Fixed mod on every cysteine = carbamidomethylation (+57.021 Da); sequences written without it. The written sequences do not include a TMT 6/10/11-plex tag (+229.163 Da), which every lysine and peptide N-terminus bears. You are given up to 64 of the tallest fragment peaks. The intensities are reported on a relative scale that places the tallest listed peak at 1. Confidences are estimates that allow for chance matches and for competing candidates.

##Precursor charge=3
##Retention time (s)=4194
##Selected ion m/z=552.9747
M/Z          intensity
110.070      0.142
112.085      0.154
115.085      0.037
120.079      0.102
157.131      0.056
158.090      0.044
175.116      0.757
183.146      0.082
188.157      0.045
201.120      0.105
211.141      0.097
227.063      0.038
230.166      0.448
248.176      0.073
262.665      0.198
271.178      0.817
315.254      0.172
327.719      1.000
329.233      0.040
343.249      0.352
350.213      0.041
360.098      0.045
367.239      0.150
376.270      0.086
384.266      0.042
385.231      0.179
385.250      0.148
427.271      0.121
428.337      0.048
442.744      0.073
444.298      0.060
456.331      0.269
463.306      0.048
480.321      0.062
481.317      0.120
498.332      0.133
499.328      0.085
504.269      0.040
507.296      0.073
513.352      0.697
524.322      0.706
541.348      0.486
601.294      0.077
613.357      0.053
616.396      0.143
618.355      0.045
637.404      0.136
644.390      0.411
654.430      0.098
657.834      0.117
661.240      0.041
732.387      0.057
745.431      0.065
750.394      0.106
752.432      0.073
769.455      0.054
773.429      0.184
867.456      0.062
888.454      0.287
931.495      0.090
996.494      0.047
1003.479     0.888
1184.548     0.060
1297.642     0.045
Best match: LLGMEDDIPLRR, 0.99
Intensity explained: 84%
Organism: Mus musculus
Annotation: 175.116: y1; 444.298: y3; 541.348: y4; 271.178: y4(2+); 654.430: y5; 327.719: y5(2+); 769.455: y6; 385.231: y6(2+); 442.744: y7(2+); 601.294: y10(2+); 657.834: y11(2+); 343.249: b1; 456.331: b2; 513.352: b3; 644.390: b4; 773.429: b5; 888.454: b6; 1003.479: b7; 158.090: y1-NH3; 427.271: y3-NH3; 524.322: y4-NH3; 262.665: y4-NH3(2+); 637.404: y5-NH3; 752.432: y6-NH3; 867.456: y7-NH3; 996.494: y8-NH3; 1184.548: y10-NH3; 1297.642: y11-NH3; 315.254: a1; 428.337: a2; 616.396: a4; 745.431: a5; 183.146: int(IP-CO); 211.141: int(IP); 360.098: int(EDD); 367.239: int(PLR); 480.321: int(IPLR); 112.085: R-NH3 immonium; 230.166: whole tag

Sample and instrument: The material is from Mus musculus. Sample conditions: run type: fraction series; material: striatum; mixed conditions: vehicle + L-dopa and sitagliptin + L-dopa; fraction: fraction 01. The proteins were cleaved with trypsin. Fragmentation was carried out by HCD, with Orbitrap Exploris 240 as the instrument.